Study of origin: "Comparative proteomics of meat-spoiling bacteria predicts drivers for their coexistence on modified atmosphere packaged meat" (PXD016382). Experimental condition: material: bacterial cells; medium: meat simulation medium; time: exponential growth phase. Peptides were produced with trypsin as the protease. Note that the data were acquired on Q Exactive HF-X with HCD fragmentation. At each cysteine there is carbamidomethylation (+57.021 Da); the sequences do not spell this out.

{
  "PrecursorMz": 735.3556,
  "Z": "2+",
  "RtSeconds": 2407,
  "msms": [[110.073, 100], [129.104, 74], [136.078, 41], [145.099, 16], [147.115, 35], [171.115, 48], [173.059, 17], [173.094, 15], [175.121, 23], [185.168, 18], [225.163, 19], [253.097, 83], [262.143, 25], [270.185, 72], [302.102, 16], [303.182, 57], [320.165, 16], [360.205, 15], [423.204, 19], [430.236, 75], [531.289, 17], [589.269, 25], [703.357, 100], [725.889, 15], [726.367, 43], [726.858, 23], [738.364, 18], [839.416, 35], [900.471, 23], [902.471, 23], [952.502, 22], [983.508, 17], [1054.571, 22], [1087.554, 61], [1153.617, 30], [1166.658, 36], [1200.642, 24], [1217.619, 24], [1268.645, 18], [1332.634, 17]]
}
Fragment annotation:
110.073: H immonium
136.078: Y immonium
175.121: y1+
253.097: b2+
303.182: y2+
360.205: y3+
423.204: b4+
703.357: p-CH4SO++
900.471: y7+
983.508: y8-CH4SO+
1153.617: y10-CH4SO+
1217.619: y10+
1268.645: y11-CH4SO+
1332.634: y11+
Best hit: HDGLM[+15.9949]YYTIGQR, 99%
Modified residues: oxidation on M5; Formula: C64H96N18O20S; Monoisotopic mass: 1468.6769 Da; Error: +13.4 ppm; Matched intensity: 41%; Bonds covered: 7 of 11; Order not shown by the fragments: G3-L4, Y6-I9
Likely co-fragmented peptide: VAVIGQSGNLTPADK (2+), giving y1+ 147.115, b2+ 171.115, y2+ 262.143, b3+ 270.185, y4+ 430.236, y9+ 902.471, y11+ 1087.554, y12+ 1200.642